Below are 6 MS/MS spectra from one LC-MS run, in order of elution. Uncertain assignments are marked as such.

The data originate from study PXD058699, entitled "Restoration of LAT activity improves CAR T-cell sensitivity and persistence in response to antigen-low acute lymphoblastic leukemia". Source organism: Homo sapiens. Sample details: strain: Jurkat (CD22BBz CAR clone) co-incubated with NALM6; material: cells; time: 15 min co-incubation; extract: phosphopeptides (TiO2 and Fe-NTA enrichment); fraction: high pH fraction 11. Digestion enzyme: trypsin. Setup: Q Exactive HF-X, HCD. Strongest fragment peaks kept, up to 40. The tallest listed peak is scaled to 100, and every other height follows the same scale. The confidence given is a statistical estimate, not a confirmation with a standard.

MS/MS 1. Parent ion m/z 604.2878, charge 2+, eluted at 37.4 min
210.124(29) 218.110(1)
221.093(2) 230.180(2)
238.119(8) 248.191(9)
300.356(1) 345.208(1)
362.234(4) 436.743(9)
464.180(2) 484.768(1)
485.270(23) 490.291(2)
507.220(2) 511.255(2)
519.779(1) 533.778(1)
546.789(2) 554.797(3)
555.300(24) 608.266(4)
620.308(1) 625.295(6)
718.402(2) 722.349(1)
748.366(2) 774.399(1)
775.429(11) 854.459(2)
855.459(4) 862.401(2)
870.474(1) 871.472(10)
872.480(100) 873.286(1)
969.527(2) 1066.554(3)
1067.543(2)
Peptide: AS[+79.9663]PPGDLQNPK[+4.0251] 99%
Cleavages seen: 7 of 10; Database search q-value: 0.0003; From protein: DNA fragmentation factor subunit alpha (DFFA, O00273)
What each peak is:
mz,ion
248.19,y2
362.23,y3
490.29,y4
718.40,y6
775.43,y7
872.48,y8
436.74,y8^2+
969.53,y9
485.27,y9^2+
230.18,y2-H2O
345.21,y3-NH3
854.46,y8-H2O
855.46,y8-NH3
519.78,y10-H3PO4^2+
238.12,b3-H3PO4
507.22,b6-H3PO4
620.31,b7-H3PO4
748.37,b8-H3PO4
862.40,b9-H3PO4
555.30,parent-H3PO4^2+
511.26,internal-PGDLQ
625.30,internal-PGDLQN

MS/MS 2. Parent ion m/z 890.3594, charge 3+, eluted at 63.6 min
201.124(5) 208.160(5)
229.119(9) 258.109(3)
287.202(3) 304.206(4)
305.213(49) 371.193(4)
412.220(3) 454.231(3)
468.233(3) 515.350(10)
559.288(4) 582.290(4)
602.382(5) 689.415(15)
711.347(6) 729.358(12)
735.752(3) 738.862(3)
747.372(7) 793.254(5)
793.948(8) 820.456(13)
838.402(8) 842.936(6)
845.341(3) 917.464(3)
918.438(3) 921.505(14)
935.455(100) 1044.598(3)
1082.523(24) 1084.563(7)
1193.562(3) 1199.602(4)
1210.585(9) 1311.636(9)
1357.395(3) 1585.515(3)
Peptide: LDSS[+79.9663]EM[+15.9949]DHSENEDYTMSSPLPGK[+4.0251] 30%; else LDSSEM[+15.9949]DHS[+79.9663]ENEDYTMSSPLPGK[+4.0251] 30%; else LDS[+79.9663]SEM[+15.9949]DHSENEDYTMSSPLPGK[+4.0251] 25%
These differ only in where the modification sits.
From protein: Sister chromatid cohesion protein PDS5 homolog B (PDS5B, Q9NTI5)
What each peak is (best match):
mz,ion
208.16,y2
305.21,y3
515.35,y5
602.38,y6
689.42,y7
820.46,y8
921.51,y9
1084.56,y10
1199.60,y11
229.12,b2
1585.52,b13
793.25,b13^2+
287.20,y3-H2O
201.12,a2

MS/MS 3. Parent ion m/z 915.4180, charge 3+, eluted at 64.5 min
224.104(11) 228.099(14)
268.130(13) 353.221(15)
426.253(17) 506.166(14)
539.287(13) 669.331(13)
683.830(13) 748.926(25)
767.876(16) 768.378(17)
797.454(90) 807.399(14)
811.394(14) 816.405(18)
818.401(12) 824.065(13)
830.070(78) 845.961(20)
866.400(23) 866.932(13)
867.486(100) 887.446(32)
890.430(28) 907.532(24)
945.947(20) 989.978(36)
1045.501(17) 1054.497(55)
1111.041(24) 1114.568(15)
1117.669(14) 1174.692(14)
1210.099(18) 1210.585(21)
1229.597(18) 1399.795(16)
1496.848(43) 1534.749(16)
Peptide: SAS[+79.9663]PTIEAQGTSPAHDNIAFQDSTSK[+4.0251] 75%; else S[+79.9663]ASPTIEAQGTSPAHDNIAFQDSTSK[+4.0251] 20%
These differ only in where the modification sits.
From protein: Inositol 1,4,5-triphosphate receptor associated 2 (IRAG2, Q12912)
What each peak is (best match):
mz,ion
426.25,y4
669.33,y6
816.41,y7
887.45,y8
1114.57,y10
1229.60,y11
683.83,y12^2+
1534.75,y14
767.88,y14^2+
811.39,y15^2+
890.43,y17^2+
989.98,y19^2+
1054.50,y20^2+
1111.04,y21^2+
1210.10,y23^2+
945.95,y18-NH3^2+
1045.50,y20-H2O^2+
228.10,b3-H3PO4
506.17,b5-H2O
539.29,b6-H3PO4
768.38,y14^2+ isotope

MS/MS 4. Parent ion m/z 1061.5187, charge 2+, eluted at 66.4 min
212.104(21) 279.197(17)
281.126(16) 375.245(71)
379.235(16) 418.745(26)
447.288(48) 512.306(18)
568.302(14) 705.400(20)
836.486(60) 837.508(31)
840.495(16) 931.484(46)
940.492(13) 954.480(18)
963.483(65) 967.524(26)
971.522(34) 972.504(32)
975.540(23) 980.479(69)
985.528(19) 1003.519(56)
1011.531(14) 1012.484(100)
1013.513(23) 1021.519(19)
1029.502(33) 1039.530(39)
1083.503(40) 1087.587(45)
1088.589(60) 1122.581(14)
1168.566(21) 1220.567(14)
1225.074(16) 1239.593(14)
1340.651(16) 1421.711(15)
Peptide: LGELTM[+15.9949]QLHPVADSS[+79.9663]PAGAK[+4.0251] 75%; else LGELTM[+15.9949]QLHPVADS[+79.9663]SPAGAK[+4.0251] 15%
These differ only in where the modification sits.
From protein: BPTF-associated chromatin complex component 1 (BACC1, Q8IXM2)
What each peak is (best match):
mz,ion
279.20,y3
447.29,y5
1083.50,y11
1220.57,y12
1039.53,b9
1421.71,b13
985.53,y11-H3PO4
1122.58,y12-H3PO4
1021.52,b9-H2O
1011.53,a9

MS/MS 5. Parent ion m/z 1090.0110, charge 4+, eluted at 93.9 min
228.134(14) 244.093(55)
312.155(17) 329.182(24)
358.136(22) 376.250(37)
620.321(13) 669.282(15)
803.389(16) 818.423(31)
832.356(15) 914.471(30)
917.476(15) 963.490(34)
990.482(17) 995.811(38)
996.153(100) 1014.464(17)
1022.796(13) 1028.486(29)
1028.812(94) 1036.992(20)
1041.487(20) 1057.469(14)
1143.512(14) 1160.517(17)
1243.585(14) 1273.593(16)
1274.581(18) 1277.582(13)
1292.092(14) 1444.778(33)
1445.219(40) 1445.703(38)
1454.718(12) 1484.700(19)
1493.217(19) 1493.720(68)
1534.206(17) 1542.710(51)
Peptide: NENPVDYTVQIPPSTTYAIT[+79.9663]PMK[+4.0251]R[+6.0201]PMEEDGEEK[+4.0251]S[+79.9663]PSK[+4.0251] 15%; else NENPVDYTVQIPPSTTYAIT[+79.9663]PMK[+4.0251]R[+6.0201]PMEEDGEEK[+4.0251]SPS[+79.9663]K[+4.0251] 10%; else NENPVDYTVQIPPS[+79.9663]TTYAITPMK[+4.0251]R[+6.0201]PMEEDGEEK[+4.0251]S[+79.9663]PSK[+4.0251] 10%; else NENPVDYTVQIPPS[+79.9663]TTYAITPMK[+4.0251]R[+6.0201]PMEEDGEEK[+4.0251]SPS[+79.9663]K[+4.0251] 5%; else anything else 60%
These differ only in where the modification sits.
What each peak is (best match):
mz,ion
1036.99,y17^2+
1542.71,y26^2+
1028.81,y26^3+
244.09,b2
358.14,b3
669.28,b6
832.36,b7
1160.52,b10
1273.59,b11
1028.49,y17-NH3^2+
1292.09,y21-H2O^2+
1445.22,y25-H3PO4^2+
1493.72,y26-H3PO4^2+
1534.21,y26-NH3^2+
1014.46,b9-H2O
1143.51,b10-NH3
228.13,internal-VQ
312.16,internal-PVD
329.18,internal-TVQ

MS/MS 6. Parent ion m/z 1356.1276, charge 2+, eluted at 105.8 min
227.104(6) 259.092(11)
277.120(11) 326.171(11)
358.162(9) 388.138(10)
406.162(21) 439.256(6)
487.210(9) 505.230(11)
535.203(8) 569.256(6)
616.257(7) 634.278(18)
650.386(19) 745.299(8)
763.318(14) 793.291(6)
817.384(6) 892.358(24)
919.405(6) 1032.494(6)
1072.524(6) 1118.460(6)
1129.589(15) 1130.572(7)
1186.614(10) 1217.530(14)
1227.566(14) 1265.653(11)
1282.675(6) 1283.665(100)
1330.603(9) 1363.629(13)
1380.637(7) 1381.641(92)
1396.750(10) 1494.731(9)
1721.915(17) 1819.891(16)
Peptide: FEEVEEEPEVIPGPPSES[+79.9663]PGMLTK[+4.0251] 98%
Cleavages seen: 12 of 23; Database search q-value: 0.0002; From protein: U4/U6 small nuclear ribonucleoprotein Prp3 (PRPF3, O43395)
What each peak is:
mz,ion
650.39,y6
817.38,y7
1227.57,y11
1381.64,y13
1494.73,y14
1819.89,y17
277.12,b2
406.16,b3
505.23,b4
634.28,b5
763.32,b6
892.36,b7
1118.46,b9
1217.53,b10
1330.60,b11
1129.59,y11-H3PO4
1186.61,y12-H3PO4
1283.67,y13-H3PO4
1363.63,y13-H2O
1396.75,y14-H3PO4
1721.92,y17-H3PO4
616.26,b5-H2O
745.30,b6-H2O
227.10,internal-EP
259.09,internal-EE
326.17,internal-PEV
358.16,internal-EEV
388.14,internal-EEE
439.26,internal-PEVI